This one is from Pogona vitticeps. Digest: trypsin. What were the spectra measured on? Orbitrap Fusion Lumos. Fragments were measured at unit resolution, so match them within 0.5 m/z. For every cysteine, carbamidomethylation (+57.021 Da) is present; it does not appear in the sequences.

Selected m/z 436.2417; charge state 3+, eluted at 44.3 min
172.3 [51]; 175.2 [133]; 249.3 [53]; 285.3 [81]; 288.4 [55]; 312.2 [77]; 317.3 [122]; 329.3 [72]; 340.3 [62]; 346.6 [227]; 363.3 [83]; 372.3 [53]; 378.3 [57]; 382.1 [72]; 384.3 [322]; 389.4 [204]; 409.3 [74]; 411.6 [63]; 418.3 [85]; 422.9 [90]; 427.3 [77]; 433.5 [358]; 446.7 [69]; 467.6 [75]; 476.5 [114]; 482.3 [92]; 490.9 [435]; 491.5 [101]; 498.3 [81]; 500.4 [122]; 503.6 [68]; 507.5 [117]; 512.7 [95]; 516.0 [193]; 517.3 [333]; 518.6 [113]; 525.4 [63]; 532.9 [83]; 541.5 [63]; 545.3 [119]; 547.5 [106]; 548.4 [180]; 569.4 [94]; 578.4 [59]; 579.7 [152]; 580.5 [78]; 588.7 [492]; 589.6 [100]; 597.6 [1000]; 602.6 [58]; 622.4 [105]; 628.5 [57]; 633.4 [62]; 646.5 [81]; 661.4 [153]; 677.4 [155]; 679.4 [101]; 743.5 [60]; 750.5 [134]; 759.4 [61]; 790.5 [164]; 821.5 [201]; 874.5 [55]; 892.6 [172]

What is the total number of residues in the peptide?
10 residues.

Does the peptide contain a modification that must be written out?
None.

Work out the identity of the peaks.
- y1, 175.2
- y2, 288.4
- y3, 389.4
- y4, 517.3
- y5, 646.5
- y6, 759.4
- y7, 874.5
- y8^2+, 516.0
- y9^2+, 597.6
- b3, 433.5
- b4, 548.4
- b5, 661.4
- b6, 790.5
- y4-NH3, 500.4
- y5-H2O, 628.5
- a2, 249.3

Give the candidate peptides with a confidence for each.
IYRDLEQTIR
How sure: confident, 99%

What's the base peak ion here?
The ion y9^2+ accounts for m/z 597.6: the last 9 residues (YRDLEQTIR), charge 2+.

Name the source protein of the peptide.
Protein kinase C and casein kinase substrate in neurons protein 1 isoform X1 (PACSIN1, A0ABM5G786), residues 267 to 276.